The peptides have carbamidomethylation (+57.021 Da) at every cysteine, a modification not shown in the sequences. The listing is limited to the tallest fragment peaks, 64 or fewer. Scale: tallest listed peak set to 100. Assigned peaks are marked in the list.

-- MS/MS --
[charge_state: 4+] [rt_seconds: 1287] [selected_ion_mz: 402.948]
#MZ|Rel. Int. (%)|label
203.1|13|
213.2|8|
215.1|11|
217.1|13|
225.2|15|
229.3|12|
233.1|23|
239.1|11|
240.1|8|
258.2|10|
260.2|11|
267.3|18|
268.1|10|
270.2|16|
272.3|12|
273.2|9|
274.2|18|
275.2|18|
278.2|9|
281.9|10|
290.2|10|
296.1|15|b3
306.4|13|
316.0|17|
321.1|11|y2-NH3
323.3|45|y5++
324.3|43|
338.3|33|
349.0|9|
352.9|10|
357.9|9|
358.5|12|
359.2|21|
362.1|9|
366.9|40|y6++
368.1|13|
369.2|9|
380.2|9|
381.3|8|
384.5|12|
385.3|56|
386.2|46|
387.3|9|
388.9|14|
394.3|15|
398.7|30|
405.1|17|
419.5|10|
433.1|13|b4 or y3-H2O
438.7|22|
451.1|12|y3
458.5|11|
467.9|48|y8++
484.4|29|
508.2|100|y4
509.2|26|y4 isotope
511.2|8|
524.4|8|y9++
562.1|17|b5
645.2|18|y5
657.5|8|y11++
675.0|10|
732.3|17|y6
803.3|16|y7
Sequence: GTHHELMASHGLYR - near certain
Molecular formula: C69H105N23O20S
Calculated mass: 1607.7627 Da
Matched intensity: 34%
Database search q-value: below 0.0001
Residues the ladder does not order: G1-H3, H4-E5, L12-R14

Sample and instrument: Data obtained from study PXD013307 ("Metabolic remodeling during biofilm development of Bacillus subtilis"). Taxonomy: Bacillus subtilis subsp. subtilis NCIB 3610 = ATCC 6051 = DSM 10. Sample conditions: strain: NCIB 3610; material: pellicle biofilm cells; time: 32 h. Proteins were cut into peptides with trypsin. The fragmentation method was HCD. Fragments were measured at unit resolution, so match them within 0.5 m/z.